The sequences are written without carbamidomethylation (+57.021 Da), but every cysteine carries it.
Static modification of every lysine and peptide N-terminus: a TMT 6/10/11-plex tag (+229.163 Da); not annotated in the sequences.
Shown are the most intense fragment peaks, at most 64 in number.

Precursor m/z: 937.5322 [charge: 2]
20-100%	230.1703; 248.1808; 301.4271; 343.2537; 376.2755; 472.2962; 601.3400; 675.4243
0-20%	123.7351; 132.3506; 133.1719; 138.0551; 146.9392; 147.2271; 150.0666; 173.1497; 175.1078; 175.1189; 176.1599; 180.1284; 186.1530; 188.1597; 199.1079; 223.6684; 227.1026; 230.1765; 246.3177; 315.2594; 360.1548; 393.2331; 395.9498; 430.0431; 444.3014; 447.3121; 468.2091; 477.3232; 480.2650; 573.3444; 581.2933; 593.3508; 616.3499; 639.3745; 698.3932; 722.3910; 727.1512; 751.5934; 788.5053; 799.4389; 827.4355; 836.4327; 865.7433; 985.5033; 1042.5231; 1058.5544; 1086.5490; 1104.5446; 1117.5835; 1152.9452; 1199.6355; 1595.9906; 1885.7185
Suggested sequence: LEEPETGTIPTTK
Estimated confidence: 99%
Competing matches: none
Modified residues: only the fixed ones | Molecular formula: C77[13C]8H142N16[15N]2O28 | Precursor error: +2.6 ppm | Matched intensity: 60% | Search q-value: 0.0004 | Source protein: Isoform 4 of Cytospin-B (Specc1, Q5SXY1-3) | Residues: 8-20 | Protein's organism: Mus musculus | Precursor neutral mass: 1873.050 Da
Peak identities:
376.2755 → y1
477.3232 → y2
675.4243 → y4
788.5053 → y5
343.2537 → b1
472.2962 → b2
601.3400 → b3
698.3932 → b4
827.4355 → b5
985.5033 → b7
1086.5490 → b8
1199.6355 → b9
315.2594 → a1
444.3014 → a2
573.3444 → a3
799.4389 → a5
1058.5544 → a8
199.1079 → PT internal
227.1026 → EP internal
230.1703 → intact tag

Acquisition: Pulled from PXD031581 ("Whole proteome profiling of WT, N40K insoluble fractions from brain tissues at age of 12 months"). Organism of origin: Mus musculus. The digesting enzyme was trypsin. Acquired on Q Exactive HF with HCD.